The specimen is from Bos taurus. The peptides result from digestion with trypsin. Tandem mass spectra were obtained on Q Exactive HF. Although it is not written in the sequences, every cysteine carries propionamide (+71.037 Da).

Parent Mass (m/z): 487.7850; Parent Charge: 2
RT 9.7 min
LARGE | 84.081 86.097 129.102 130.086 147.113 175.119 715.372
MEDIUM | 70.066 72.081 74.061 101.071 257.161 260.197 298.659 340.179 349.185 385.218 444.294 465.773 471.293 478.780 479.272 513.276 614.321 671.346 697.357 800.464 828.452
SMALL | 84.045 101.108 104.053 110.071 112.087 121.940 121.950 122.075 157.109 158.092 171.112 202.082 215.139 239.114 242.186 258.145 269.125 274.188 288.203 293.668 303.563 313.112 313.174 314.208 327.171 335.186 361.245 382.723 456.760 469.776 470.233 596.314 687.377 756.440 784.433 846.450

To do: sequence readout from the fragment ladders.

Precursor record: m/z 487.7850 | charge 2+ | neutral mass 973.555 Da.

The y series goes from the C-terminus, and its starting value is water plus a proton (19.018):
y1 147.113: +128.095 = K
y2 260.197: +113.084 = L/I
y3 361.245: +101.048 = T
Intact peptide (MH+) less the final y ion: 613.32 = a gap (residues unknown)

b fragments, read from the N-terminus, starting with one proton (1.007):
b? 385.218: +384.211 = a gap (residues unknown)
b? 513.276: +128.058 = Q
b? 614.321: +101.045 = T
b? 715.372: +101.051 = T
b? 828.452: +113.080 = L/I
From the last b ion up to MH+ less water: 128.10 = K

These steps get as far as [gap 384.211]QTTLK, leaving the gaps open. L stands for leucine or isoleucine, which have the same mass.

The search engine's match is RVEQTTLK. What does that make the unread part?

RVE accounts for the 384.211 gap (calc. 384.212).
Total: 973.556 Da calculated, 973.555 Da from the precursor.

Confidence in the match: very high, 99%
Identified fragments:
  72.081 imm V
  74.061 imm T
  84.045 imm E-H2O
  84.081 imm K-NH3
  86.097 imm L/I
  101.071 imm Q
  101.108 imm K
  112.087 imm R-NH3
  129.102 y1-H2O
  130.086 y1-NH3
  147.113 y1
  215.139 int. TL
  242.186 y2-H2O
  260.197 y2
  298.659 b5-H2O++
  349.185 b6-H2O++
  361.245 y3
  385.218 b3
  478.780 precursor-H2O++
  479.272 precursor-NH3++
  513.276 b4
  596.314 b5-H2O
  614.321 b5
  687.377 a6
  697.357 b6-H2O
  715.372 b6
  800.464 a7
  828.452 b7